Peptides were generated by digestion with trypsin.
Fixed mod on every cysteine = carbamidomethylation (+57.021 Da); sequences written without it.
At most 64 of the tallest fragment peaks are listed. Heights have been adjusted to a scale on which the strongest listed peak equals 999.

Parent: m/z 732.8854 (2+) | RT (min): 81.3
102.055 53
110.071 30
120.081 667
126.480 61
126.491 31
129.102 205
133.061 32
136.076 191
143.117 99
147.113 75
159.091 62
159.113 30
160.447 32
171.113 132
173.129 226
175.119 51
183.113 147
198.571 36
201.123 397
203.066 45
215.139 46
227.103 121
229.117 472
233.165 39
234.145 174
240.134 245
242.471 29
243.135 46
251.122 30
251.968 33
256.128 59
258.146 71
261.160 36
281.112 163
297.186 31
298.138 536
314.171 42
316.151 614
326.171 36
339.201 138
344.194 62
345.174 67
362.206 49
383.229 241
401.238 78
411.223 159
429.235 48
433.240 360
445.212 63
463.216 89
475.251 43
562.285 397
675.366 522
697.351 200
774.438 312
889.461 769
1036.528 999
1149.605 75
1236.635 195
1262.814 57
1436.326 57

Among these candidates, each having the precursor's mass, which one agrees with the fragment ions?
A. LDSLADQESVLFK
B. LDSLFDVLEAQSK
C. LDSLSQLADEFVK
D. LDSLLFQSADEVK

Option B: LDSLFDVLEAQSK. For the b and y ions, the match counts are 7 for A, 14 for B, 9 for C and 7 for D.

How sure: near certain
Peak identities: Imm-E = 102.055, Imm-F = 120.081, y1-H2O+ = 129.102, y1+ = 147.113, a2+ = 201.123, internal DS = 203.066, internal LE-CO = 215.139, b2+ = 229.117, internal LF-CO = 233.165, y2+ = 234.145, internal LE = 243.135, internal LF = 261.160, b3-H2O+ = 298.138, internal LEA = 314.171, b3+ = 316.151, y3-H2O+ = 344.194, y3-NH3+ = 345.174, y3+ = 362.206, a4+ = 401.238, b4-H2O+ = 411.223, b4+ = 429.235, y4+ = 433.240, internal DSLF = 463.216, internal LFDV = 475.251, y5+ = 562.285, y6+ = 675.366, y7+ = 774.438, y8+ = 889.461, y9+ = 1036.528, y10+ = 1149.605, y11+ = 1236.635